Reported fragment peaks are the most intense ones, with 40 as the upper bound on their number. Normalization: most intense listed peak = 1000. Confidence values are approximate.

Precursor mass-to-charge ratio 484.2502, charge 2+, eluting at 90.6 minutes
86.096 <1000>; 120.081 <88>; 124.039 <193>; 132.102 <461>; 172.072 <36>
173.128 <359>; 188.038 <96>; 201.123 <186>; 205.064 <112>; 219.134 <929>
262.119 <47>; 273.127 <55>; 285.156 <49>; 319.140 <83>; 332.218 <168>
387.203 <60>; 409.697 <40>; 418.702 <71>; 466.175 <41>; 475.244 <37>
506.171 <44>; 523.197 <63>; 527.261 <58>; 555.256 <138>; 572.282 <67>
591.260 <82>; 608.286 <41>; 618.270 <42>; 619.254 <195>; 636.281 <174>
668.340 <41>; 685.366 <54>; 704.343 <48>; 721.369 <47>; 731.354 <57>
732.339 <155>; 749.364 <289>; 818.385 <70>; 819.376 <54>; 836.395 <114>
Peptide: GM[Oxidation]FNGIISI
Confidence: 99%
Mods: oxidation on M2
Molecular formula: C43H70N10O13S
Theoretical neutral mass: 966.4845 Da
Mass error: +1.4 ppm
Backbone bonds with an ion: 6 of 8
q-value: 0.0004
Protein match: Intraflagellar transport protein 122 homolog (IFT122, Q9HBG6)
Precursor neutral mass: 966.486 Da
Order not fixed by the main ion series: G1-M2, F3-N4
Ion assignments: {"L/I immonium": 86.096, "F immonium": 120.081, "y(1)": 132.102, "int NG": 172.072, "y(2)-18": 201.123, "b(2)": 205.064, "y(2)": 219.134, "int FN": 262.119, "int NGI": 285.156, "int FNG": 319.140, "y(3)": 332.218, "b(4)": 466.175, "prec-18^2+": 475.244, "b(5)-17": 506.171, "b(5)": 523.197, "b(6)-64": 572.282, "a(6)": 608.286, "b(6)-18": 618.270, "b(6)-17": 619.254, "b(6)": 636.281, "b(7)-64": 685.366, "a(7)": 721.369, "b(7)-18": 731.354, "b(7)-17": 732.339, "b(7)": 749.364, "b(8)-18": 818.385, "b(8)-17": 819.376, "b(8)": 836.395}

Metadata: Organism(s): Homo sapiens. The spectra come from peptides that were not subjected to protease digestion. Instrument and fragmentation method: Orbitrap Fusion, HCD.